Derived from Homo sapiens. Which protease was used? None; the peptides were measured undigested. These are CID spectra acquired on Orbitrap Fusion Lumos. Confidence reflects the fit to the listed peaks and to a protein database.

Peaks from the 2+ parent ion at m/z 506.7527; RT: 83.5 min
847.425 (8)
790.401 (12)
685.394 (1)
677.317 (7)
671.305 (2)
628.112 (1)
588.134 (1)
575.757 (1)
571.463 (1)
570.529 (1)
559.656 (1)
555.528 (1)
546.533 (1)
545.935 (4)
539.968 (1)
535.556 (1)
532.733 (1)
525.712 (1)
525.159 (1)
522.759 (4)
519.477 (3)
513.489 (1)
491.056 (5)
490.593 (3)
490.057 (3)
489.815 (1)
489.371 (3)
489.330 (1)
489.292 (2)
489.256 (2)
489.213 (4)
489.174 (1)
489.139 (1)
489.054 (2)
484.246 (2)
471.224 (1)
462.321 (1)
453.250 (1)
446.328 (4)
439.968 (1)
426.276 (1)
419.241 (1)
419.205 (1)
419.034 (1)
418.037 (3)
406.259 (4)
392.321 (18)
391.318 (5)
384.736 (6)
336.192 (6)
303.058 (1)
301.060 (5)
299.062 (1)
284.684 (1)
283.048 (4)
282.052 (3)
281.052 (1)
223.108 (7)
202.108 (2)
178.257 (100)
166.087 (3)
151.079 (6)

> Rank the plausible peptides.
EVLDGYLGF (85%) or DGYLEVIGF (10%)

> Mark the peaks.
ion	m/z
b7+	790.401
b8+	847.425
b6+	677.317
y2+	223.108
y3+	336.192
y1+	166.087
y6+	671.305

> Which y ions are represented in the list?
y1, y2, y3 and y6.

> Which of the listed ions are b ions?
b6, b7 and b8.